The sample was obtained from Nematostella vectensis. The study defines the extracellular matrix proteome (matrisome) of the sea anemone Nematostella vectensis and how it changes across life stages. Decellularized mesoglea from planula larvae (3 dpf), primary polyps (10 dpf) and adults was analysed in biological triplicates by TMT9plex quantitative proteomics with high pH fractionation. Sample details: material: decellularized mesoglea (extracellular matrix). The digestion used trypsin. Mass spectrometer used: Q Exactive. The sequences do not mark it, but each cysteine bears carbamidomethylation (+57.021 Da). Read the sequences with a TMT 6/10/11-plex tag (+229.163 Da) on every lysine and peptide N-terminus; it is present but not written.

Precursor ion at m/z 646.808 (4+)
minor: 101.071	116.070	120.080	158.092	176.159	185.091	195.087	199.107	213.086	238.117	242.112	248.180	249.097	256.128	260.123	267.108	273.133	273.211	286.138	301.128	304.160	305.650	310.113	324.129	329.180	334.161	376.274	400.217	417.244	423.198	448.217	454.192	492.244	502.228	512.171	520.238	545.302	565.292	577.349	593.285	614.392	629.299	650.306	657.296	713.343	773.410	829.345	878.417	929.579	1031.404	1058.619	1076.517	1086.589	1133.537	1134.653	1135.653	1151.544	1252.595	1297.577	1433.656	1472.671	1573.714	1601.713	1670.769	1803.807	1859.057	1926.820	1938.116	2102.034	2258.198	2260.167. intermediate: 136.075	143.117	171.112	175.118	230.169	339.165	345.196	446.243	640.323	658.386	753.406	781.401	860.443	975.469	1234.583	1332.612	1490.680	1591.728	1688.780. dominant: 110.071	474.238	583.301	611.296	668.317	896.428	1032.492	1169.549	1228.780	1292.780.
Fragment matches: 175.118 -> y1+; 304.160 -> y2+; 417.244 -> y3+; 545.302 -> y4+; 658.386 -> y5+; 773.410 -> y6+; 860.443 -> y7+; 975.469 -> y8+; 1032.492 -> y9+; 1169.549 -> y10+; 1332.612 -> y11+; 1433.656 -> y12+; 1490.680 -> y13+; 1591.728 -> y14+; 1688.780 -> y15+; 1803.807 -> y16+; 345.196 -> b1+; 474.238 -> b2+; 611.296 -> b3+; 668.317 -> b4+; 781.401 -> b5+; 896.428 -> b6+; 1151.544 -> b9+; 1252.595 -> b10+; 1926.820 -> b16+; 158.092 -> y1-NH3+; 400.217 -> y3-NH3+; 1472.671 -> y13-H2O+; 1573.714 -> y14-H2O+; 1670.769 -> y15-H2O+; 593.285 -> b3-H2O+; 650.306 -> b4-H2O+; 878.417 -> b6-H2O+; 1076.517 -> b8-H2O+; 1133.537 -> b9-H2O+; 1234.583 -> b10-H2O+; 446.243 -> a2+; 583.301 -> a3+; 640.323 -> a4+; 753.406 -> a5+; 143.117 -> int(GI-CO); 171.112 -> int(GI); 185.091 -> int(DP-CO); 195.087 -> int(HG); 199.107 -> int(PT); 213.086 -> int(DP); 238.117 -> int(PTG-H2O); 242.112 -> int(TGT-H2O); 249.097 -> int(EH-H2O); 256.128 -> int(PTG); 260.123 -> int(TGT); 267.108 -> int(EH); 273.133 -> int(YH-CO); 286.138 -> int(GID); 301.128 -> int(YH); 310.113 -> int(HGD); 324.129 -> int(EHG); 423.198 -> int(HGID); 520.238 -> int(PTGTY); 657.296 -> int(PTGTYH); 101.071 -> imm(Q); 110.071 -> imm(H); 136.075 -> imm(Y); 230.169 -> whole tag
Peptide matches:
1. DEHGIDPTGTYHGDSDLQLER | secure
Modifications: only the fixed ones
Elemental formula: C106[13C]4H167N30[15N]O41
Monoisotopic mass: 2583.2040 Da
Share of listed intensity explained: 83%
Bonds covered: 20 of 20
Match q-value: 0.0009
Peptide ends: one end was not made by the enzyme